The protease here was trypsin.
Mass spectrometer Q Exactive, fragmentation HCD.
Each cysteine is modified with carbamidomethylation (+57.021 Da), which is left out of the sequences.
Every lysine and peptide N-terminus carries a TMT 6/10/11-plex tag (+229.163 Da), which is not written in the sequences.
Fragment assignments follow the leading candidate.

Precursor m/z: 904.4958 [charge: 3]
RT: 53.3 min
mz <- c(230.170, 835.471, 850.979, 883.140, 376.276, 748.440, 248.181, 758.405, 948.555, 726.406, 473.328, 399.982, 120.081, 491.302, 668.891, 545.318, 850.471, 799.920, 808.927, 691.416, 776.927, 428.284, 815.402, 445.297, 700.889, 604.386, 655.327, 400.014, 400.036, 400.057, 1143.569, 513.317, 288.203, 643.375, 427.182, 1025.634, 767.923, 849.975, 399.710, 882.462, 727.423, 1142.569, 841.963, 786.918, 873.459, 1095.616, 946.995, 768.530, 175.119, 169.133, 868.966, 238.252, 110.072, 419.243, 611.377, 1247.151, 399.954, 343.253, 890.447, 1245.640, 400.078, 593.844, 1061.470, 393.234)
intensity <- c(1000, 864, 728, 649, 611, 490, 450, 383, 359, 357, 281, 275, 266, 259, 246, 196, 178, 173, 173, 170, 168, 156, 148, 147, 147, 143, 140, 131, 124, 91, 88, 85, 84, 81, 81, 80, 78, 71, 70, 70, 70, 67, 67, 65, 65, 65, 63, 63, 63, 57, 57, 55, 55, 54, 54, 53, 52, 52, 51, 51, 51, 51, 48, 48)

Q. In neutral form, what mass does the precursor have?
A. The neutral mass is 2710.466 Da, from (m/z − 1.00728) × 3.

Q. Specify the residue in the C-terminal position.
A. K (lysine).

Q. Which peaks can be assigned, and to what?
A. 376.276: y1 +K, 491.302: y2 +D, 604.386: y3 +L, 691.416: y4 +S, 748.440: y5 +G, 835.471: y6 +S, 948.555: y7 +I, 1095.616: y8 +F, 768.530: b5, 428.284: b6²⁺ +S, 545.318: b8²⁺ +M[Oxidation]S, 593.844: b9²⁺ +P, 643.375: b10²⁺ +V, 700.889: b11²⁺ +D, 758.405: b12²⁺ +D, 808.927: b13²⁺ +T, 882.462: b14²⁺ +F, 1025.634: b8-CH4SO, 799.920: b13-H2O²⁺, 873.459: b14-H2O²⁺, 427.182: internal PVDD, 120.081: imm F, 230.170: cleaved tag

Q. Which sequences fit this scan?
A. RVVALSM[Oxidation]SPVDDTFISGSLDK (confidence 0.99)

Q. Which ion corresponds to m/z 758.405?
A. The annotation at m/z 758.405 is b12²⁺, which stands for the first 12 residues (RVVALSMSPVDD), charge 2+.

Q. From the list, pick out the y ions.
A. y1, y2, y3, y4, y5, y6, y7 and y8.

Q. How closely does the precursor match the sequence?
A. The error is +1.4 ppm, given a calculated m/z of 904.4945.